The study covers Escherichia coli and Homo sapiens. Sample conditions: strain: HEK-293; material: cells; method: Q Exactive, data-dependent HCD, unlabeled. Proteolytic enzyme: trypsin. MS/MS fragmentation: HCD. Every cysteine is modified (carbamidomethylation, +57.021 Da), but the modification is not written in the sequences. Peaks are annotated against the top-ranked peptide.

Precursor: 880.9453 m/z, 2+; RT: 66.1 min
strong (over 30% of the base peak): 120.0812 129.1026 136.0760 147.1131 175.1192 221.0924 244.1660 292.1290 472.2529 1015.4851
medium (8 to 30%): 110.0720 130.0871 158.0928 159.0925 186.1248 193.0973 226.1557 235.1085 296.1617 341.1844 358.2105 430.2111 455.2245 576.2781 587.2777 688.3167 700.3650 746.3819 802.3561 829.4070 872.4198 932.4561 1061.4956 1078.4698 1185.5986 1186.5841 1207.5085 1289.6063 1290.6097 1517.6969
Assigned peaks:
- 147.11: y1
- 244.17: y2
- 358.21: y3
- 472.25: y4
- 587.28: y5
- 700.37: y6
- 829.41: y7
- 1015.49: y8
- 1185.60: y10
- 186.12: b2
- 576.28: b5
- 746.38: b7
- 932.46: b8
- 1061.50: b9
- 1289.61: b11
- 1517.70: b13
- 129.10: y1-H2O
- 130.09: y1-NH3
- 226.16: y2-H2O
- 341.18: y3-NH3
- 455.22: y4-NH3
- 430.21: b4-NH3
- 872.42: precursor-NH3^2
- 120.08: immonium F
- 159.09: immonium W
- 1290.61: b11+i
Candidates:
- KGFNEGLWEIDNNPK: 90%
Modified residues: none
Chemical formula: C79H117N21O25
Calculated monoisotopic mass: 1759.8529 Da
Error: +13.1 ppm
Bond coverage: 10 of 14
Observed mass: 1759.876 Da
Order not fixed by the main ion series: K1-G2, F3-E5, G6-L7